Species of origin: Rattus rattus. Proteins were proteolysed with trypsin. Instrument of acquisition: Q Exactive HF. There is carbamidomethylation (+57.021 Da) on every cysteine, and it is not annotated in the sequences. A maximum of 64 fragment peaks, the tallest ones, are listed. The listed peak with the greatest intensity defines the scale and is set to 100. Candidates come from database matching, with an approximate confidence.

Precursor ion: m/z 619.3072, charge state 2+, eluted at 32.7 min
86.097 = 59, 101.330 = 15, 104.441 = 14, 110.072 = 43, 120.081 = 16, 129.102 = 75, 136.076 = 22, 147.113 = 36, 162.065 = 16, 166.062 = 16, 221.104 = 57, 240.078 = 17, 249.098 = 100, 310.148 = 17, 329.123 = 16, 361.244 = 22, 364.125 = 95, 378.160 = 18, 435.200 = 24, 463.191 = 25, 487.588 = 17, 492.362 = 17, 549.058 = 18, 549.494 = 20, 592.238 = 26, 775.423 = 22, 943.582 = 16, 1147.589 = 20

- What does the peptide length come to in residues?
  Residue count: 11.

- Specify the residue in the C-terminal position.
  Lysine, K.

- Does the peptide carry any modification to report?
  Yes, namely cyclisation to pyroglutamate on the N-terminus.

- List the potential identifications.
  [Gln->pyro-Glu]-QHDVEVDATLK
Reliability: secure, 99%

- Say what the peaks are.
  86.10 (imm L/I) | 110.07 (imm H) | 129.10 (y1-H2O) | 147.11 (y1) | 221.10 (a2) | 249.10 (b2) | 361.24 (y3) | 364.13 (b3) | 435.20 (a4) | 463.19 (b4) | 592.24 (b5) | 775.42 (y7)

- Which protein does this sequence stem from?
  Collagen alpha-1(II) chain (Col2a1, P05539, Rattus norvegicus), residues 1182 to 1192.

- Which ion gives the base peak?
  m/z 249.098 is due to b2, that is, the first 2 residues (QH), charge 1+.

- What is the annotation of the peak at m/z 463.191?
  The signal at m/z 463.191 corresponds to b4, namely the first 4 residues (QHDV), charge 1+.

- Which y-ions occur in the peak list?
  y1, y3 and y7.